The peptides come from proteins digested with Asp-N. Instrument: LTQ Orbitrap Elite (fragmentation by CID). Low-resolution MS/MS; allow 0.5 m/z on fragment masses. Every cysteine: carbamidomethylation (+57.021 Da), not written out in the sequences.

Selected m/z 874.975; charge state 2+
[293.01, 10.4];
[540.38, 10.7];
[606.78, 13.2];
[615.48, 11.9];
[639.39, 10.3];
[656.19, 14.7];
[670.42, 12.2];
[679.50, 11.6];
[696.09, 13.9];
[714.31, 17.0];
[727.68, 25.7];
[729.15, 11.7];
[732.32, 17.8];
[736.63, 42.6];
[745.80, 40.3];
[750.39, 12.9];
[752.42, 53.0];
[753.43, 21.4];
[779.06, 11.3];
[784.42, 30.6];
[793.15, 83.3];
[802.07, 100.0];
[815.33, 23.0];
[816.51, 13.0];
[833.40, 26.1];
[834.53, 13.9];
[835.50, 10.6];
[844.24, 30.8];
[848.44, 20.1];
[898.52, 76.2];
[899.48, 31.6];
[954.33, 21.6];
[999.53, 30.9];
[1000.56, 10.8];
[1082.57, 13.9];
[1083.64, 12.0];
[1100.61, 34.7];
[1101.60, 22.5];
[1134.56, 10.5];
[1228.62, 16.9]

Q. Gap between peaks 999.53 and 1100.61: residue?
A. Delta = 101.08; match: threonine (T) (residue mass 101.05).

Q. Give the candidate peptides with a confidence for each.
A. {"EYVEKTTPGEKKVLQ": 0.99}

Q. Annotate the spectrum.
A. 293.01 is b2, 615.48 is y5, 679.50 is y12++, 696.09 is b12++, 729.15 is y13++, 732.32 is b6-H2O, 750.39 is b6, 802.07 is b14++, 833.40 is b7-H2O, 834.53 is b7-H2O isotope, 898.52 is y8, 899.48 is y8 isotope, 999.53 is y9, 1000.56 is y9 isotope, 1082.57 is y10-H2O, 1083.64 is y10-H2O isotope, 1100.61 is y10, 1101.60 is y10 isotope, 1134.56 is b10, 1228.62 is y11

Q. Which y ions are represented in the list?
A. y5, y8, y9, y10, y11, y12 and y13.

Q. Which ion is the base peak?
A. The peak at m/z 802.07 is assigned to b14++, which represents the first 14 residues (EYVEKTTPGEKKVL), charge 2+.

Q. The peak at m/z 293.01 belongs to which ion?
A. m/z 293.01 represents b2, namely the first 2 residues (EY), charge 1+.

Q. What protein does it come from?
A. Valine--tRNA ligase (vas2, O75005), residues 73 to 87.